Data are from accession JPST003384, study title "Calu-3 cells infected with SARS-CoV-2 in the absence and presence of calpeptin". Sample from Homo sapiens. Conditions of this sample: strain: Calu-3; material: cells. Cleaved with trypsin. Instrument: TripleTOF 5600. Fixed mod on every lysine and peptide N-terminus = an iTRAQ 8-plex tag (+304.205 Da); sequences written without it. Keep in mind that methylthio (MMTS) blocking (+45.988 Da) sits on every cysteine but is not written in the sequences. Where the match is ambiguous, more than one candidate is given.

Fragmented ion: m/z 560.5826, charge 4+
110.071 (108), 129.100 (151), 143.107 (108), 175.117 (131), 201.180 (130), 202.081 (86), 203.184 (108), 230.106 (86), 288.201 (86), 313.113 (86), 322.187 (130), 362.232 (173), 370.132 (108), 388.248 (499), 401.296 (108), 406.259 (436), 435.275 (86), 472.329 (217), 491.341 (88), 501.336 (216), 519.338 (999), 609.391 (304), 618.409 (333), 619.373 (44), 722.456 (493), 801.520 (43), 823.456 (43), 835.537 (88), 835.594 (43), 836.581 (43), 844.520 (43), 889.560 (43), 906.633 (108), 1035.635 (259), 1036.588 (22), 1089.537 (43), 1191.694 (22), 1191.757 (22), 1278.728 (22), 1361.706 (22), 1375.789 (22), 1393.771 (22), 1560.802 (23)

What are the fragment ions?
175.117 (y(1) +R); 288.201 (y(2) +L); 472.329 (y(4) +AI); 609.391 (y(5) +H); 722.456 (y(6) +I); 835.537 (y(7) +L); 1035.635 (y(9) +EA); 1191.694 (y(11) +GV); 1278.728 (y(12) +S); 406.259 (b(1) +T); 519.338 (b(2) +L); 618.409 (b(3) +V); 889.560 (y(8)-NH3); 1375.789 (y(13)-NH3); 501.336 (b(2)-H2O); 491.341 (a(2)); 202.081 (int NS); 322.187 (int IHA); 110.071 (immonium H)

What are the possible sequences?
TLVTQNSGVEALIHAILR - confident

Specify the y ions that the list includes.
y1, y2, y4, y5, y6, y7, y9, y11 and y12.

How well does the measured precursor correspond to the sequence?
Calculated m/z 560.5823 implies an error of +0.5 ppm.

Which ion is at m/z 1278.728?
Ion y(12) is the peak at m/z 1278.728: the last 12 residues (SGVEALIHAILR), charge 1+.

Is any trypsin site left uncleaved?
No, none.